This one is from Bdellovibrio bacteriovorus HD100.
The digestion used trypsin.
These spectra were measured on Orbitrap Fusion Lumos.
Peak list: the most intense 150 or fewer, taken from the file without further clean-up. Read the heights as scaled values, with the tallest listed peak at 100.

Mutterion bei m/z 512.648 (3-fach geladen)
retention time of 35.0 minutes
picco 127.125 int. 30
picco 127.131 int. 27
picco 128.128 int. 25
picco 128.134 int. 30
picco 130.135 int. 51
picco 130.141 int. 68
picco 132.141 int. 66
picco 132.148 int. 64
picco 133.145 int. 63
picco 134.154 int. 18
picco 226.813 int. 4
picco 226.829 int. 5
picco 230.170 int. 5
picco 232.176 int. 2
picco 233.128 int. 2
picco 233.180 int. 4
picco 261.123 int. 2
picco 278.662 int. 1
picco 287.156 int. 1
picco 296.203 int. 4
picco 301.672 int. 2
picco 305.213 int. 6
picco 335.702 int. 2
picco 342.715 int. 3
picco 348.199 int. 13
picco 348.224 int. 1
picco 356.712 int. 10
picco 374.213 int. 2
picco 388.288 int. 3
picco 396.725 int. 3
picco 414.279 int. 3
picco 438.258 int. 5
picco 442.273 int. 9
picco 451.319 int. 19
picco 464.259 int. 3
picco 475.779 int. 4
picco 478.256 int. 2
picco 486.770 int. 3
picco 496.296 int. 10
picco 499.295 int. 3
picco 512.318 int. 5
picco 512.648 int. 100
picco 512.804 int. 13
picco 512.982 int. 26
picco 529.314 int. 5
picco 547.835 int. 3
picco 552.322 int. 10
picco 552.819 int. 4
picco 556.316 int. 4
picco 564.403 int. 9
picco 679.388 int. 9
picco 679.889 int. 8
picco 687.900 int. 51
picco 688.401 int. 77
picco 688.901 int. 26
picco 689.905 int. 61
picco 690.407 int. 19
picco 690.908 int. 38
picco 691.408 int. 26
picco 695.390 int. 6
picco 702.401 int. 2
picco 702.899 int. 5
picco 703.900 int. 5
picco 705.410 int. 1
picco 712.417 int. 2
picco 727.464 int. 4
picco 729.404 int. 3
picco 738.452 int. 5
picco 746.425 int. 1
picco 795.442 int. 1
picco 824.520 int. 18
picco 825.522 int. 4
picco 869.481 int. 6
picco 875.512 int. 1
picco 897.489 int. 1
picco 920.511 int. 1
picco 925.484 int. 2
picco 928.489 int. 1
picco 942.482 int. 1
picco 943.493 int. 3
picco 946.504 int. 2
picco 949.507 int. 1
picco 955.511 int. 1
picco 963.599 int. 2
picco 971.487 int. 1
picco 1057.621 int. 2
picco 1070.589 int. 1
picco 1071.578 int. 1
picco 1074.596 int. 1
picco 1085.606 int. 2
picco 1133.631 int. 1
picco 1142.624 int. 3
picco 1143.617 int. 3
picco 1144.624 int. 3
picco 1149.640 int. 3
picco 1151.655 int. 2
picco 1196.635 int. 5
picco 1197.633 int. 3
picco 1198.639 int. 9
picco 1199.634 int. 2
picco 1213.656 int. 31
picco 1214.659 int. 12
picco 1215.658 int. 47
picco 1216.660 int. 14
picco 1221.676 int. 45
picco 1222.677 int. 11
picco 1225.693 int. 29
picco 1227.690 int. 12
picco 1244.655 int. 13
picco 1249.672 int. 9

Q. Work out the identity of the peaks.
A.
451.319,y1
564.403,y2
727.464,y3
824.520,y4
547.835,y6(2+)
442.273,b1
556.316,b2
278.662,b2(2+)
712.417,b3
356.712,b3(2+)
486.770,b5(2+)
1085.606,b6
963.599,y5-NH3
695.390,b3-NH3
348.199,b3-NH3(2+)
396.725,b4-NH3(2+)
955.511,b5-NH3
478.256,b5-NH3(2+)
414.279,a1
1057.621,a6
512.648,parent(3+)
305.213,whole tag
127.125,reporter
127.131,reporter
128.128,reporter
128.134,reporter
130.135,reporter
130.141,reporter
132.141,reporter
132.148,reporter
133.145,reporter
134.154,reporter
512.982,parent(3+) M+1
825.522,y4 M+1

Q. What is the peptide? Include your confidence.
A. (+304.21)-HNRPYLK(+304.21) 99%